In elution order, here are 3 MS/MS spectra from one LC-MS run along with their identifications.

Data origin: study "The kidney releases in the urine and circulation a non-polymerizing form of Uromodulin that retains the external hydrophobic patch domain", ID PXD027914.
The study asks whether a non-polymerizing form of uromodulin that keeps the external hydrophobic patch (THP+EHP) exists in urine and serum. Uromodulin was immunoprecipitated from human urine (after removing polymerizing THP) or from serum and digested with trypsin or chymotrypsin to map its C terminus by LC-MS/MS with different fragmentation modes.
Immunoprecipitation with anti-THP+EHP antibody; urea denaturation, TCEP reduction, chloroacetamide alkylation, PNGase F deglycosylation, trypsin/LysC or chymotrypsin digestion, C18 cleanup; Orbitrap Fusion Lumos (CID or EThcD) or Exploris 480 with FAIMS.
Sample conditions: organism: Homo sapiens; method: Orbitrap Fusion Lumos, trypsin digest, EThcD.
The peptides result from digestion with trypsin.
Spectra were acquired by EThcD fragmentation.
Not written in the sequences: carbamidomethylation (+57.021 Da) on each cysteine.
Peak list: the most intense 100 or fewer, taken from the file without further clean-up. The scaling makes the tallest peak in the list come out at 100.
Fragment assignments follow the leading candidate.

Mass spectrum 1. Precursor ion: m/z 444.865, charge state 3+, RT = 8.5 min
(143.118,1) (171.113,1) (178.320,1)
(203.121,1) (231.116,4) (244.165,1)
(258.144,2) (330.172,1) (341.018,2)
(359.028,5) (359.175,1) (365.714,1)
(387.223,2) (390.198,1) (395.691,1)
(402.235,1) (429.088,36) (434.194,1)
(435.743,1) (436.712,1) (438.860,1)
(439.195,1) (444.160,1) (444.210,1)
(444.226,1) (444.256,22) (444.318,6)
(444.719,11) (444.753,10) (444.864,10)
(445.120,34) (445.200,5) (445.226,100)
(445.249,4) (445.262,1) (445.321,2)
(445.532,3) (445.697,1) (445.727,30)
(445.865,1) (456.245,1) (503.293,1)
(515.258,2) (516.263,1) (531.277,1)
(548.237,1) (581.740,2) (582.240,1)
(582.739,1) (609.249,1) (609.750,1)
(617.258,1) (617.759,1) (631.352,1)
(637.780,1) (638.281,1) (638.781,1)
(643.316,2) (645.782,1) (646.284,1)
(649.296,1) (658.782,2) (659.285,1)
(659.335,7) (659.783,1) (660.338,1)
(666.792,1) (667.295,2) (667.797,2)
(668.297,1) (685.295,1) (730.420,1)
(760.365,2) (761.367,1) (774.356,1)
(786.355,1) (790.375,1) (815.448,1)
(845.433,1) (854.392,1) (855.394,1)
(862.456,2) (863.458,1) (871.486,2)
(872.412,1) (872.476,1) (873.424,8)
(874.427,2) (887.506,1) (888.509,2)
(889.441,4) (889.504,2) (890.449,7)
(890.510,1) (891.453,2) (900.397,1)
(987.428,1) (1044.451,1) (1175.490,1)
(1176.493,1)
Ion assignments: 581.740 y10^2, 617.258 y11^2 +A, 434.194 z4, 548.237 z5 +N, 685.295 z6 +H, 609.249 z11^2, 171.113 b2 +VA, 258.144 b3 +S, 390.198 c4, 786.355 c7 +CVH, 900.397 c8 +N, 987.428 c9 +S, 1044.451 c10 +G, 1175.490 c11 +M, 143.118 a2, 438.860 p-18^3, 444.864 p^3, 666.792 p^2, 439.195 p-18^3+i, 445.200 p^3+i, 582.240 y10^2+i, 582.739 y10^2+2i, 609.750 z11^2+i, 617.759 y11^2+i, 1176.493 c11+i
Peptide: VASDCVHNSGMR - 90%
Probable second peptide in the scan: VMQESAPK (2+, m/z 445.23): 231.116 b2, 244.165 y2, 359.175 b3, 402.235 y4, 531.277 y5, 646.284 b6, 659.335 y6, 790.375 y7

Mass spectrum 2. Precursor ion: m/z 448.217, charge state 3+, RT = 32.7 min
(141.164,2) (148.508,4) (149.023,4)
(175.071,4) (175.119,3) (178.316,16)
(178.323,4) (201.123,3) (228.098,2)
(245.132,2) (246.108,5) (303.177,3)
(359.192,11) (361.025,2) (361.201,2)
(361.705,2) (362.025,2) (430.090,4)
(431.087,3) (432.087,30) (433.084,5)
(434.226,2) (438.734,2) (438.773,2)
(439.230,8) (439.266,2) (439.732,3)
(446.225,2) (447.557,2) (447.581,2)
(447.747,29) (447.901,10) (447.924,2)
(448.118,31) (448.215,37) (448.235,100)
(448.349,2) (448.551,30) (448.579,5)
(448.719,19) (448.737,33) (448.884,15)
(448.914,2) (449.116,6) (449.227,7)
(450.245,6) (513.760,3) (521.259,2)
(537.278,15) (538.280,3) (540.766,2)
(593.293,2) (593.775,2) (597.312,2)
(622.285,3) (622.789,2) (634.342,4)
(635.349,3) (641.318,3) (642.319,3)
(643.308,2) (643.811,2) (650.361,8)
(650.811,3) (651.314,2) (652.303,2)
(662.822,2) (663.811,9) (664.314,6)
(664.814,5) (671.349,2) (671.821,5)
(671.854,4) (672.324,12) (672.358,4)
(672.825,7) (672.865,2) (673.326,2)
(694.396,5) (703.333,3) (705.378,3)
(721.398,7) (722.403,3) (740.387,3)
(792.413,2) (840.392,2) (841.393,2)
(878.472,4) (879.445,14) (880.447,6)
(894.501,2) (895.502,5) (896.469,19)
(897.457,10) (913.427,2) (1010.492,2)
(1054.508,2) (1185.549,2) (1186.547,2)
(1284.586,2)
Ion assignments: 175.119 y1 +R, 913.427 y9, 513.760 y10^2 +I, 1186.547 y11 +C, 593.775 y11^2, 622.285 y12^2 +G, 703.333 z7, 840.392 z8 +H, 1010.492 z10 +IG, 641.318 c6, 740.387 c7 +V, 1054.508 c11, 1185.549 c12 +M, 841.393 z8+1, 448.215 p^3, 671.821 p^2, 448.551 p^3+i, 622.789 y12^2+i
Peptide: VGCIGHVDAAGMR - 90%
Probable second peptide in the scan: SSALSFGAR (2+, m/z 448.24): 175.071 b2, 246.108 b3, 303.177 y3, 359.192 b4, 446.225 b5, 450.245 y4, 537.278 y5, 593.293 b6, 650.361 y6, 721.398 y7

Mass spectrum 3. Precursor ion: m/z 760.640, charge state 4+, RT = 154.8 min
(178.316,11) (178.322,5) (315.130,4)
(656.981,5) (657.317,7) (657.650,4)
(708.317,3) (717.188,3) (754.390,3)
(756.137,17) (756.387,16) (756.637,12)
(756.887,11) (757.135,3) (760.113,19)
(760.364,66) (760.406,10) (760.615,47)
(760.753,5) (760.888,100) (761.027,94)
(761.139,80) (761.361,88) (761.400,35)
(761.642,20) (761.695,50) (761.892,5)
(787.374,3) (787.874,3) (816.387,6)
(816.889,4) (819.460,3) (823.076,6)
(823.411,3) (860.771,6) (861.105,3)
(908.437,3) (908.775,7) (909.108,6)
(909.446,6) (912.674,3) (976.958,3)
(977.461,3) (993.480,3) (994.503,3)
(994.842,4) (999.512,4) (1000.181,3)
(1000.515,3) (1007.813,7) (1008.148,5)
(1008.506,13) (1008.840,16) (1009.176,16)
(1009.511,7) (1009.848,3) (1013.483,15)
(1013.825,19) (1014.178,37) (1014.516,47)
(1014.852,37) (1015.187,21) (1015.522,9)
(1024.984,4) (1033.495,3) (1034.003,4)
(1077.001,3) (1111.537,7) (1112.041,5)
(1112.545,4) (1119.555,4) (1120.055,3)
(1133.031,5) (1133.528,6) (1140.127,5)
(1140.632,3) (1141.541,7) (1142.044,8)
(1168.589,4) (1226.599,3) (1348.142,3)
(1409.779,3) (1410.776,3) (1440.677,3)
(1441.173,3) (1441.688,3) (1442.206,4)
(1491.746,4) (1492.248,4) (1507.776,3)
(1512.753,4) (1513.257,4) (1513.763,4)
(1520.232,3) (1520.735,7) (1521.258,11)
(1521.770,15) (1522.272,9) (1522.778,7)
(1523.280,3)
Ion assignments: 656.981 y17^3, 1119.555 y20^2 +GVL, 816.387 z14^2, 976.958 z17^2 +SPH, 1033.495 z18^2 +L, 1111.537 z20^2 +GV, 819.460 c7, 1409.779 c13, 756.137 p-18^4, 756.387 p-17^4, 657.317 y17^3+i, 657.650 y17^3+2i, 756.637 p-17^4+i, 756.887 p-17^4+2i, 757.135 p-17^4+3i, 816.889 z14^2+i, 977.461 z17^2+i, 1034.003 z18^2+i, 1112.041 z20^2+i, 1112.545 z20^2+2i, 1120.055 y20^2+i, 1410.776 c13+i
Peptide: EFALIDLGVLSPHFEAGNWETPGIDRR - 90%